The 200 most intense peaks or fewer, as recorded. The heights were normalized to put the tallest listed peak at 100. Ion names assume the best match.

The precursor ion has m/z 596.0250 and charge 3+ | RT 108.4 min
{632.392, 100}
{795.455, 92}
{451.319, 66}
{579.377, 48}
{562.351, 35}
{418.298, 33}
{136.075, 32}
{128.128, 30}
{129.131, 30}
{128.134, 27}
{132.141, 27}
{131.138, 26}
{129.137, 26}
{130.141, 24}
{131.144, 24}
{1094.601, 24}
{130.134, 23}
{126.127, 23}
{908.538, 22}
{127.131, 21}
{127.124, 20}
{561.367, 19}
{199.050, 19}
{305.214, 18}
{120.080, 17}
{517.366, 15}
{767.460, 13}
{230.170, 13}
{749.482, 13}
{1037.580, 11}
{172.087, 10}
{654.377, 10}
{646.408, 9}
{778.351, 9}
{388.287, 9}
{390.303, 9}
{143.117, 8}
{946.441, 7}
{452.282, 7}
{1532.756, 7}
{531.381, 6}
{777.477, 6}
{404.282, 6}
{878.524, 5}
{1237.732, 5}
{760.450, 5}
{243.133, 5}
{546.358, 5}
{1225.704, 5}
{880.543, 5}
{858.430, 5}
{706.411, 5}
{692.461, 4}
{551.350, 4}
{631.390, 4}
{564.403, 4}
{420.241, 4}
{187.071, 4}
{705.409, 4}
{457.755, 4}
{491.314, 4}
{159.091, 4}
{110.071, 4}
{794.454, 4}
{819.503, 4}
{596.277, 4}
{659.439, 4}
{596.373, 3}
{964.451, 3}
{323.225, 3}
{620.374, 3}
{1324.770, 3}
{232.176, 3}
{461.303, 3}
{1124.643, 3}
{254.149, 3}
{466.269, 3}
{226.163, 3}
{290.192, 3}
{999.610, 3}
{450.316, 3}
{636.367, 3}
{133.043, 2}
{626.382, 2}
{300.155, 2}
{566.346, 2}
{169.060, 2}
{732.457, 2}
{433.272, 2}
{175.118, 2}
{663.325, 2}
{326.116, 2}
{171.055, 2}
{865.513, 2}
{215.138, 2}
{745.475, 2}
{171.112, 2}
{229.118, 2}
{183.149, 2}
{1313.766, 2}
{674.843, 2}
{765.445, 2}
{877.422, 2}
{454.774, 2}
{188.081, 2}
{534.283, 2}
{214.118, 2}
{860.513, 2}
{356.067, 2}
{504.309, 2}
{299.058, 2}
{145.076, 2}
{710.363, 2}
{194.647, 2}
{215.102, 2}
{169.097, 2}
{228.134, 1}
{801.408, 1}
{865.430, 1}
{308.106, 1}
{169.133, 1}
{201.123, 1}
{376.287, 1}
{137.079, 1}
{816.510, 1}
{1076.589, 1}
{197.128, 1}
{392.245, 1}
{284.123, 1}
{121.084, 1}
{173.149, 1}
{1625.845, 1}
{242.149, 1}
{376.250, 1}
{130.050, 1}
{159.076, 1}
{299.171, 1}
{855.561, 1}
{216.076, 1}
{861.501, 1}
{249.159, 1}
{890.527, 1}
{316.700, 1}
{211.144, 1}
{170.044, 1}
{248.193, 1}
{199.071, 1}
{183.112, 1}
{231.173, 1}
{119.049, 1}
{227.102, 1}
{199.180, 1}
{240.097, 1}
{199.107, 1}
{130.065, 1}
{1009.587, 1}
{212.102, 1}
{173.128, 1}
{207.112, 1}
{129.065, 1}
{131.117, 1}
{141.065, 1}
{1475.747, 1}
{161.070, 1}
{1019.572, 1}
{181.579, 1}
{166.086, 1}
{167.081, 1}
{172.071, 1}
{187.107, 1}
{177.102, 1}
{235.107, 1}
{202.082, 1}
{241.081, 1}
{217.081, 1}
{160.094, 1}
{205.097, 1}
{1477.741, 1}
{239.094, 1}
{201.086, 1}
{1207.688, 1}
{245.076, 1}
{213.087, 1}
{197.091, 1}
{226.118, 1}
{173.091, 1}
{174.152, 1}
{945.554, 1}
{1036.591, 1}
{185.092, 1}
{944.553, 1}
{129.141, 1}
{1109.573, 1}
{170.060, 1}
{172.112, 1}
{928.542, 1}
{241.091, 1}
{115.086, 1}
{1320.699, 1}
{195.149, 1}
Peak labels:
* 451.319 = y1
* 226.163 = y1(2+)
* 579.377 = y2
* 290.192 = y2(2+)
* 692.461 = y3
* 749.482 = y4
* 878.524 = y5
* 418.298 = b1
* 517.366 = b2
* 632.392 = b3
* 795.455 = b4
* 908.538 = b5
* 1037.580 = b6
* 1094.601 = b7
* 1207.688 = b8
* 561.367 = y2-H2O
* 562.351 = y2-NH3
* 732.457 = y4-NH3
* 860.513 = y5-H2O
* 861.501 = y5-NH3
* 890.527 = b5-H2O
* 1019.572 = b6-H2O
* 1076.589 = b7-H2O
* 390.303 = a1
* 767.460 = a4
* 880.543 = a5
* 1009.587 = a6
* 143.117 = int GI-CO
* 159.076 = int EG-CO
* 169.060 = int EG-H2O
* 171.112 = int GI
* 187.071 = int EG
* 187.107 = int VD-CO
* 215.102 = int VD
* 215.138 = int LE-CO
* 242.149 = int IQ
* 243.133 = int LE
* 299.171 = int GIQ
* 300.155 = int LEG
* 136.075 = immonium Y
* 305.214 = tag ion
* 126.127 = reporter ion
* 127.124 = reporter ion
* 127.131 = reporter ion
* 128.128 = reporter ion
* 128.134 = reporter ion
* 129.131 = reporter ion
* 129.137 = reporter ion
* 129.141 = reporter ion
* 130.134 = reporter ion
* 130.141 = reporter ion
* 131.138 = reporter ion
* 131.144 = reporter ion
* 132.141 = reporter ion
* 137.079 = immonium Y isotope
Candidate peptides: {"[TMTpro]-LVDYLEGIQK[TMTpro]": 0.99}
Formula: C70[13C]14H138N14[15N]4O23
Matched intensity: 71%
Backbone bonds with an ion: 9 of 9
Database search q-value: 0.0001
Precursor neutral mass: 1785.053 Da

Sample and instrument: The sample was obtained from Mus musculus. Sample conditions: material: chondrocytes; extract: total protein (unenriched); fraction: 11. The sample was digested using trypsin. Recorded on Orbitrap Fusion Lumos.